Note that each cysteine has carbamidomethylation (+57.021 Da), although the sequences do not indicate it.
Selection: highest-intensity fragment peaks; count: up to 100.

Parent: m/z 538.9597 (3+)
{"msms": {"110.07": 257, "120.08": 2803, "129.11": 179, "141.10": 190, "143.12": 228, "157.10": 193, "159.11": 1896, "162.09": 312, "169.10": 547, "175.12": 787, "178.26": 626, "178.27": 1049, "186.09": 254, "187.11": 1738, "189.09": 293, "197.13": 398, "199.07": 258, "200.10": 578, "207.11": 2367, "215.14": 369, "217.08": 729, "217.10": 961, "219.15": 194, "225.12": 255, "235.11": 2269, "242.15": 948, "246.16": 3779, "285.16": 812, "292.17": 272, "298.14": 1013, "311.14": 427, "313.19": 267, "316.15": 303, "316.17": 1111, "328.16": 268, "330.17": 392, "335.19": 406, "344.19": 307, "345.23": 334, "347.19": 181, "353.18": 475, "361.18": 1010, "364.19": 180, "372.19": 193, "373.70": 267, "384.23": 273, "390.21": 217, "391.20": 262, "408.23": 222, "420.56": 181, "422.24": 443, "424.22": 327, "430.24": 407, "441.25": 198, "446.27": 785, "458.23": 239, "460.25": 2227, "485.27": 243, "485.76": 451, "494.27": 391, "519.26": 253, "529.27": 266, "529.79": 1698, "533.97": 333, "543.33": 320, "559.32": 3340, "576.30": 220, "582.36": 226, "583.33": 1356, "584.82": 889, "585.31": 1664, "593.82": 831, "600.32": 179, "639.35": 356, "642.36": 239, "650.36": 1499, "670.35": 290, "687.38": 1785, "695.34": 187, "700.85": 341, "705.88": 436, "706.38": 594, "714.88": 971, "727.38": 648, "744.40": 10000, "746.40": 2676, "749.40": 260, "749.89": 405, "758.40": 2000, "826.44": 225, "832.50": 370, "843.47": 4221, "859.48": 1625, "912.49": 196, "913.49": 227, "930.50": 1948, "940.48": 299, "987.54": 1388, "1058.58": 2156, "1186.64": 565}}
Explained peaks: 175.12 (y1), 246.16 (y2), 345.23 (y3), 446.27 (y4), 583.33 (y5), 292.17 (y5(2+)), 746.40 (y6), 373.70 (y6(2+)), 859.48 (y7), 430.24 (y7(2+)), 987.54 (y8), 494.27 (y8(2+)), 1058.58 (y9), 529.79 (y9(2+)), 1186.64 (y10), 593.82 (y10(2+)), 650.36 (y11(2+)), 714.88 (y12(2+)), 758.40 (y13(2+)), 187.11 (b2), 485.27 (y8-H2O(2+)), 485.76 (y8-NH3(2+)), 584.82 (y10-H2O(2+)), 705.88 (y12-H2O(2+)), 749.40 (y13-H2O(2+)), 749.89 (y13-NH3(2+)), 169.10 (b2-H2O), 298.14 (b3-H2O), 159.11 (a2), 313.19 (LQA internal), 328.16 (QAQ internal), 330.17 (SEL internal), 441.25 (LQAQ internal), 458.23 (SELQ internal), 110.07 (Imm-H), 706.38 (y12-H2O(2+) 13C)
Assignment: VSELQAQIYHTVAR
Reliability: firm, 99%
Monoisotopic mass: 1613.8526 Da
Mass error: +2.9 ppm
Share of listed intensity explained: 39%
Protein match: Hypothetical conserved protein (RHE_PD00079, Q8KL08)
Residues: 525-538
Organism: Rhizobium etli
Precursor neutral mass: 1613.857 Da
Order taken from the database: none

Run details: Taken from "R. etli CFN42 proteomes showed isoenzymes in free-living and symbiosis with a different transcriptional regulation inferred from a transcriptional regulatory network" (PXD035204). This one is from Rhizobium etli CFN 42. Experimental condition: strain: CFN42; material: bacteroids from root nodules; setting: symbiosis with Phaseolus vulgaris; time: 18 days post-inoculation. Digestion was done with trypsin. Instrument = LTQ; fragmentation = HCD.